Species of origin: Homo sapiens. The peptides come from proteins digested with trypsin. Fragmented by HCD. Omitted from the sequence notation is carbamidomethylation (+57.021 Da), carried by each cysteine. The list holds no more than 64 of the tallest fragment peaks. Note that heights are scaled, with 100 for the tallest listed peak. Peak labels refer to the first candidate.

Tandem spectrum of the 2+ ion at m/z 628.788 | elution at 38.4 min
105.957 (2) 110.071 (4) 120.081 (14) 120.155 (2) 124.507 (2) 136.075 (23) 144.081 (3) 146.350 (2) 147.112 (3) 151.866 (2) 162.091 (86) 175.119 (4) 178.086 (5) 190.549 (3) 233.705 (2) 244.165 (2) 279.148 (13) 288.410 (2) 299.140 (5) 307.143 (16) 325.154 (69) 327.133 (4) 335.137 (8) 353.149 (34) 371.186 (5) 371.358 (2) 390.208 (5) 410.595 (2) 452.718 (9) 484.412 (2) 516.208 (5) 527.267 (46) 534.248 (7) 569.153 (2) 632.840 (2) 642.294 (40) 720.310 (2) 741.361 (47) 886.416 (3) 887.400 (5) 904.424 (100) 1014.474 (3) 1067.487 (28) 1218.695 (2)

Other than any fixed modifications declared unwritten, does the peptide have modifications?
Yes, this peptide carries acetylation on the N-terminus.

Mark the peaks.
175.119 y_1+
390.208 y_3+
527.267 y_4+
642.294 y_5+
741.361 y_6+
371.186 y_6++
904.424 y_7+
452.718 y_7++
1067.487 y_8+
534.248 y_8++
353.149 b_2+
516.208 b_3+
886.416 y_7-H2O+
887.400 y_7-NH3+
335.137 b_2-H2O+
162.091 a_1+
325.154 a_2+
299.140 int YY-CO
327.133 int YY
110.071 H immonium
120.081 F immonium
136.075 Y immonium

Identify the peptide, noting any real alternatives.
- [Acetyl]-FYYVDHNTR (almost certain)